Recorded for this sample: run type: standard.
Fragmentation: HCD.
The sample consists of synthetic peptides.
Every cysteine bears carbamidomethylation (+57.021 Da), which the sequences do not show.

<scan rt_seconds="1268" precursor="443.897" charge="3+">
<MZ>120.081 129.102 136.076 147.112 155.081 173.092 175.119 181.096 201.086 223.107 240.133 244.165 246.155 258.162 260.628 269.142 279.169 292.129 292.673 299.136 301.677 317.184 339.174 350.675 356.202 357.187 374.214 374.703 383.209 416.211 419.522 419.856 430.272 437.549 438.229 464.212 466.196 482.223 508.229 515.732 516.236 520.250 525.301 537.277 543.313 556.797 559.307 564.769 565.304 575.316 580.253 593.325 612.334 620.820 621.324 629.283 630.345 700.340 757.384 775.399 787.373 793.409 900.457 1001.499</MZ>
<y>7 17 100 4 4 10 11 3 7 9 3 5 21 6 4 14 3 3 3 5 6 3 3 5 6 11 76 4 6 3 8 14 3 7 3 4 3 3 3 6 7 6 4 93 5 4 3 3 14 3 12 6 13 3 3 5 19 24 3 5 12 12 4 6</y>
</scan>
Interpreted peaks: 175.119: y1 +R, 246.155: y2 +A, 374.214: y3 +Q, 537.277: y4 +Y, 269.142: y4++, 700.340: y5 +Y, 350.675: y5++, 787.373: y6 +S, 900.457: y7 +L, 1001.499: y8 +T, 565.304: y9++ +K, 201.086: b2 +AE, 543.313: b5 +KTL, 630.345: b6 +S, 793.409: b7 +Y, 356.202: y3-H2O, 357.187: y3-NH3, 520.250: y4-NH3, 260.628: y4-NH3++, 620.820: y10-H2O++, 525.301: b5-H2O, 612.334: b6-H2O, 775.399: b7-H2O, 173.092: a2, 292.129: internal-YQ, 136.076: imm. Y, 621.324: y10-H2O++ isotope
Proposed sequence: AEKTLSYYQAR - 99%
PTMs: none
Cleavages seen: 9 of 10
Measured neutral mass: 1328.669 Da
Residues whose order the peaks leave open: A1-E2